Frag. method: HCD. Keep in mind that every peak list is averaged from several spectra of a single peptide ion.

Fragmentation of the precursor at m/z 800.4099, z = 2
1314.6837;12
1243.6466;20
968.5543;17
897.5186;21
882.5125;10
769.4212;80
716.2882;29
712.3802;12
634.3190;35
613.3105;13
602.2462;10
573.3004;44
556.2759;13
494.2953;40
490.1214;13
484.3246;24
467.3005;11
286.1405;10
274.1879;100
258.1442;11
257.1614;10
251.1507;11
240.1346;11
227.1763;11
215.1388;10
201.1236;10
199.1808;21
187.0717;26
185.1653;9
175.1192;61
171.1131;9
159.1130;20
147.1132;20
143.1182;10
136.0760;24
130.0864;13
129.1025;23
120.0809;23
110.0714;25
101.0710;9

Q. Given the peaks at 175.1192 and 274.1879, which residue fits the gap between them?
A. Delta = 99.0687; match: valine (V) (residue mass 99.0684).

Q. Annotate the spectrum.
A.
y1: 175.1192
y2: 274.1879
y4: 484.3246
y8: 897.5186
y9: 968.5543
y11: 1243.6466
y12: 1314.6837
b2: 187.0717
b3: 286.1405
y2-NH3: 257.1614
y4-NH3: 467.3005
a3: 258.1442

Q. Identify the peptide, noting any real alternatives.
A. EGVAGW(+31.99)AGENLPLVR (almost certain)